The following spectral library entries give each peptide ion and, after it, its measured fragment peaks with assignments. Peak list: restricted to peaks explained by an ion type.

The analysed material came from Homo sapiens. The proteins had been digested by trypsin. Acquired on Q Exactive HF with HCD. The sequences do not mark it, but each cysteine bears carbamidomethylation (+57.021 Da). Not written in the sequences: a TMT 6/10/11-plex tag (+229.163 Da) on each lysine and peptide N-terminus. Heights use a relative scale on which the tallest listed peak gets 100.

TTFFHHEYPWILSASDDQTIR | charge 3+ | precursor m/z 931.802
110.072	100 "Imm-H"
120.081	3 "Imm-F"
136.076	2 "Imm-Y"
158.092	3 "y(1)-NH3"
159.092	5 "Imm-W"
175.119	12 "y(1)"
230.170	10 "whole tag"
233.129	2 "internal-YP-CO"
239.114	6 "internal-HE-CO"
244.093	2 "internal-DQ"
247.130	2 "internal-HH-CO"
249.098	9 "internal-HE-H2O"
256.144	12 "internal-PW-CO"
261.124	1 "internal-YP"
267.109	14 "internal-HE"
271.177	2 "y(2)-NH3"
275.125	4 "internal-HH"
284.139	21 "internal-PW"
288.203	2 "y(2)"
303.223	2 "a(1)"
318.093	1 "internal-SDD"
331.217	5 "b(1)"
389.251	2 "y(3)"
397.224	6 "internal-PWI"
412.162	12 "internal-HEY-H2O"
414.255	1 "b(2)-H2O"
430.172	3 "internal-HEY"
432.235	4 "b(5)²⁺"
432.265	10 "b(2)"
447.202	2 "internal-YPW"
499.299	3 "y(4)-H2O"
500.285	2 "y(4)-NH3"
500.764	15 "b(6)²⁺"
517.310	22 "y(4)"
551.339	8 "a(3)"
556.280	2 "b(7)-H2O²⁺"
561.324	3 "b(3)-H2O"
565.285	25 "b(7)²⁺"
579.334	28 "b(3)"
632.336	14 "y(5)"
637.813	1 "b(8)-H2O²⁺"
646.817	11 "b(8)²⁺"
695.343	2 "b(9)²⁺"
698.408	16 "a(4)"
726.402	52 "b(4)"
747.364	2 "y(6)"
834.395	4 "y(7)"
835.466	21 "a(5)"
845.453	2 "b(5)-H2O"
863.461	58 "b(5)"
905.432	5 "y(8)"
972.526	2 "a(6)"
974.455	1 "y(9)-H2O"
992.464	14 "y(9)"
1000.521	4 "b(6)"
1087.539	1 "y(10)-H2O"
1101.568	1 "a(7)"
1105.548	14 "y(10)"
1129.563	5 "b(7)"
1218.633	7 "y(11)"
1292.627	2 "b(8)"
1404.711	3 "y(12)"
1483.752	1 "y(13)-H2O"
1501.764	12 "y(13)"
1664.832	2 "y(14)"
1665.832	2 "y(14)+i"
Confidence: 0.99